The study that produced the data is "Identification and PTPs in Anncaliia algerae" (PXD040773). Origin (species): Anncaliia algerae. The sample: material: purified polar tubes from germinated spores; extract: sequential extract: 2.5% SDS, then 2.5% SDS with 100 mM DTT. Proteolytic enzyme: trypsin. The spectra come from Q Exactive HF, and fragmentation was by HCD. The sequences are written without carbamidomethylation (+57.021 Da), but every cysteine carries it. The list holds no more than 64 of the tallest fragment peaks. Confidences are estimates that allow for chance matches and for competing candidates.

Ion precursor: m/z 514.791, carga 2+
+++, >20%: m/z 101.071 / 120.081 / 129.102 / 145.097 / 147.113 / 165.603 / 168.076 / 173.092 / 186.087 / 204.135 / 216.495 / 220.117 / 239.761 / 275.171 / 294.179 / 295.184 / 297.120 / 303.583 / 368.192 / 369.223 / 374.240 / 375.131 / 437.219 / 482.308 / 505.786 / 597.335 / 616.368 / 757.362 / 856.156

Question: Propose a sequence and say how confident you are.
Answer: QGQVLEVAGK (secure, 99%)

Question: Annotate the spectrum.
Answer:
y1 147.11
y2 204.14
y3 275.17
y4 374.24
y6 616.37
b2 186.09
y1-H2O 129.10
b2-H2O 168.08
b3-NH3 297.12
a1 101.07
parent-H2O²⁺ 505.79